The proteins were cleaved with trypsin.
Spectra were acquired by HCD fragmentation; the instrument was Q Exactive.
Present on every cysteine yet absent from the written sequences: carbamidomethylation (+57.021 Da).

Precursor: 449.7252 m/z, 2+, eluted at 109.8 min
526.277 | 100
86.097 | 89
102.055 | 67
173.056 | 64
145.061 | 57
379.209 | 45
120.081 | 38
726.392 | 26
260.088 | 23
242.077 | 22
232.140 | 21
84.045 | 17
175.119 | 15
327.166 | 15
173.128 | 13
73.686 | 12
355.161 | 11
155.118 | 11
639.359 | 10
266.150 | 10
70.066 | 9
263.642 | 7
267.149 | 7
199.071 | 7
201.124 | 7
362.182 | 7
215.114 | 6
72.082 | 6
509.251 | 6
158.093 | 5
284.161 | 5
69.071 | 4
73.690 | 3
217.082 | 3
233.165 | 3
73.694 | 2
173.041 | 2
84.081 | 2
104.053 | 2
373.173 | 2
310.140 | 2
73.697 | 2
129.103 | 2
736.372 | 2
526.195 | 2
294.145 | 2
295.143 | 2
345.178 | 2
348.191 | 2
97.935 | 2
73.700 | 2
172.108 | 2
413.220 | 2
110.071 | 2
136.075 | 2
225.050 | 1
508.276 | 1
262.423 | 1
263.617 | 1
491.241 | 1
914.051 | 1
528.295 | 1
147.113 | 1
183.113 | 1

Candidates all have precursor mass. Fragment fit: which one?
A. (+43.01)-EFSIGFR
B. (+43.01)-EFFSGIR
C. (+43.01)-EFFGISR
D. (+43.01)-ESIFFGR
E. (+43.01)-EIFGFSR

Pick D, (+43.01)-ESIFFGR. The number of matched b and y ions is 4 for A, 3 for B, 3 for C, 10 for D and 3 for E.

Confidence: 0.90
Fragment matches:
y1: 175.12
y2: 232.14
y3: 379.21
y4: 526.28
y4²⁺: 263.64
y5: 639.36
y6: 726.39
b1: 173.06
b2: 260.09
b3: 373.17
y1-NH3: 158.09
y2-NH3: 215.11
y3-NH3: 362.18
y4-NH3: 509.25
b2-H2O: 242.08
b3-H2O: 355.16
a1: 145.06
a3: 345.18
internal SI-CO: 173.13
internal SI-H2O: 183.11
internal SI: 201.12
internal FF-CO: 267.15
internal FF: 295.14
internal SIF: 348.19
Imm-E-H2O: 84.05
Imm-L/I: 86.10
Imm-E: 102.06
Imm-F: 120.08